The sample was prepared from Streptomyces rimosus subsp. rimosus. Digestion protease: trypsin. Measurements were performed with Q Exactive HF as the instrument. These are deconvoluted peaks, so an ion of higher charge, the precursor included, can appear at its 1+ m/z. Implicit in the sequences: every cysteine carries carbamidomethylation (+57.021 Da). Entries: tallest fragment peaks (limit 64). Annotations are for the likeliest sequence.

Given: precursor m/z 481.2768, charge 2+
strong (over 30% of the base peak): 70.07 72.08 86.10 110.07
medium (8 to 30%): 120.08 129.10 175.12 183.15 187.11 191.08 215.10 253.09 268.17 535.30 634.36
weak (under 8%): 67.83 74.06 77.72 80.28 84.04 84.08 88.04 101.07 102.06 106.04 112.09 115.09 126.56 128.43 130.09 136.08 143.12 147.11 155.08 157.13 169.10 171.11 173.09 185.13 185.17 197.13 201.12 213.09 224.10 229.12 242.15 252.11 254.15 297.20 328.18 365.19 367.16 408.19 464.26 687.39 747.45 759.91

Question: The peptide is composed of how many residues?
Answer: 9 residues long.

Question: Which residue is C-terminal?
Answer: Residue: arginine (R).

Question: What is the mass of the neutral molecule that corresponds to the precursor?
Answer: 960.539 Da [(m/z − 1.00728) × 2].

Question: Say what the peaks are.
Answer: Imm-V 72.08; Imm-L/I 86.10; a1+ 88.04; Imm-R-NH3 112.09; Imm-F 120.08; VA-CO internal 143.12; VA internal 171.11; y1+ 175.12; a2+ 187.11; b2+ 215.10; VAA internal 242.15; b3+ 328.18; y4+ 464.26; y5+ 535.30; y6+ 634.36; y7+ 747.45

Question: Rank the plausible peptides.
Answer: DVLVAAFAR - 98%